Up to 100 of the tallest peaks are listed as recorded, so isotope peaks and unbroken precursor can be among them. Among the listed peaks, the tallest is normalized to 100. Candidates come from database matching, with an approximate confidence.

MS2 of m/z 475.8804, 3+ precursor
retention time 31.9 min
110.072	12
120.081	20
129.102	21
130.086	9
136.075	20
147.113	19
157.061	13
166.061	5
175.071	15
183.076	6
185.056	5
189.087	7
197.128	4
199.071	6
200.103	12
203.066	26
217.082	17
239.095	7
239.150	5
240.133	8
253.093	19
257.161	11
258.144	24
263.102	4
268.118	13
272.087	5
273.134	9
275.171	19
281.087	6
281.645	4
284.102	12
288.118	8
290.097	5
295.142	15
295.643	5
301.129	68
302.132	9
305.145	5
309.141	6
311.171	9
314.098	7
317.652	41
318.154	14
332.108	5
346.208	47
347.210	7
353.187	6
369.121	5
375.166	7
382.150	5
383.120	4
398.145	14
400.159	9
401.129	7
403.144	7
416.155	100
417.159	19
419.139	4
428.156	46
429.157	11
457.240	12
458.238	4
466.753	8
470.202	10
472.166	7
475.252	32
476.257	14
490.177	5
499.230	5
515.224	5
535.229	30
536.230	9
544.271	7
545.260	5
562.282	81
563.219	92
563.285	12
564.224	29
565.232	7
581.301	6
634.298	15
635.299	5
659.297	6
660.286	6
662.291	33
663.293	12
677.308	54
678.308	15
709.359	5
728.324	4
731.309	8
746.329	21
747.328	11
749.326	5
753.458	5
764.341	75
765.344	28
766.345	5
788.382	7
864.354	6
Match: YHDFVSDSEAQK
ID confidence: secure, 99%
Formula: C62H88N16O23
Precursor error: -1.0 ppm
Explained intensity: 77%
Organism: Homo sapiens
Measured neutral mass: 1424.619 Da
Order not shown by the fragments: Y1-H2, S8-E9
Peaks accounted for:
m/z 110.072: imm H
m/z 120.081: imm F
m/z 129.102: y(1)-H2O
m/z 130.086: y(1)-NH3
m/z 136.075: imm Y
m/z 147.113: y(1)
m/z 175.071: SD-CO internal
m/z 185.056: SD-H2O internal
m/z 189.087: SE-CO internal
m/z 199.071: SE-H2O internal
m/z 200.103: AQ internal
m/z 203.066: SD internal
m/z 217.082: SE internal
m/z 253.093: HD internal
m/z 257.161: y(2)-H2O
m/z 258.144: y(2)-NH3
m/z 263.102: DF internal
m/z 272.087: SDS-H2O internal
m/z 273.134: a(2)
m/z 275.171: y(2)
m/z 281.645: y(5)++
m/z 288.118: SEA internal
m/z 290.097: SDS internal
m/z 301.129: b(2)
m/z 302.132: VSD internal
m/z 314.098: DSE-H2O internal
m/z 332.108: DSE internal
m/z 346.208: y(3)
m/z 347.210: y(3) isotope
m/z 375.166: b(6)++
m/z 398.145: b(3)-H2O
m/z 400.159: HDF internal
m/z 403.144: DSEA internal
m/z 416.155: b(3)
m/z 417.159: b(3) isotope
m/z 419.139: SDSE internal
m/z 457.240: y(4)-H2O
m/z 458.238: y(4)-H2O isotope
m/z 470.202: p-NH3+++
m/z 499.230: HDFV internal
m/z 535.229: a(4)
m/z 536.230: a(4) isotope
m/z 544.271: y(5)-H2O
m/z 545.260: y(5)-NH3
m/z 562.282: y(5)
m/z 563.219: b(4)
m/z 563.285: y(5) isotope
m/z 564.224: b(4) isotope
m/z 565.232: b(4) 2nd isotope
m/z 634.298: a(5)
m/z 635.299: a(5) isotope
m/z 659.297: y(6)-H2O
m/z 660.286: y(6)-NH3
m/z 662.291: b(5)
m/z 663.293: b(5) isotope
m/z 677.308: y(6)
m/z 678.308: y(6) isotope
m/z 731.309: b(6)-H2O
m/z 746.329: y(7)-H2O
m/z 747.328: y(7)-H2O isotope
m/z 749.326: b(6)
m/z 764.341: y(7)
m/z 765.344: y(7) isotope
m/z 766.345: y(7) 2nd isotope
m/z 864.354: b(7)

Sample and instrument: The origin of the sample is Homo sapiens. The data were collected using HCD fragmentation.